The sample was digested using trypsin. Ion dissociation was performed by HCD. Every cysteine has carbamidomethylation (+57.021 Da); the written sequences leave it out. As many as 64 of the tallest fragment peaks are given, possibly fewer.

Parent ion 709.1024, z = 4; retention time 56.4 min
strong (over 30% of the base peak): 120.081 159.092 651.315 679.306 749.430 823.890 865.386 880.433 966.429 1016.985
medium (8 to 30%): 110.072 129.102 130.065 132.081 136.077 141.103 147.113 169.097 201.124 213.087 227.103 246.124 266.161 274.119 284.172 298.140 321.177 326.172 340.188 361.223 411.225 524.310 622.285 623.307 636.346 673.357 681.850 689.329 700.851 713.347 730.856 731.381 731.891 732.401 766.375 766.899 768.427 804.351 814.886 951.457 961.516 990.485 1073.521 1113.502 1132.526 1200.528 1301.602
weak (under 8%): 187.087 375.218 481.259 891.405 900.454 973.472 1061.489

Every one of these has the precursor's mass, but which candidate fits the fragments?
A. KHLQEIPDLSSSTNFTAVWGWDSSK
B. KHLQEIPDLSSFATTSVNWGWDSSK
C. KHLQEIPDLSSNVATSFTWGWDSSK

Which one? C, KHLQEIPDLSSNVATSFTWGWDSSK.

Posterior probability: 99%
Fragment matches: 147.113 is y1 | 321.177 is y3 | 622.285 is y5 | 679.306 is y6 | 865.386 is y7 | 966.429 is y8 | 1113.502 is y9 | 1200.528 is y10 | 266.161 is b2 | 636.346 is b5 | 749.430 is b6 | 375.218 is b6^2+ | 961.516 is b8 | 481.259 is b8^2+ | 681.850 is b12^2+ | 731.381 is b13^2+ | 766.899 is b14^2+ | 129.102 is y1-H2O | 732.401 is b6-NH3 | 201.124 is LS internal | 213.087 is PD internal | 326.172 is IPD internal | 340.188 is EIP internal | 110.072 is Imm-H | 120.081 is Imm-F | 159.092 is Imm-W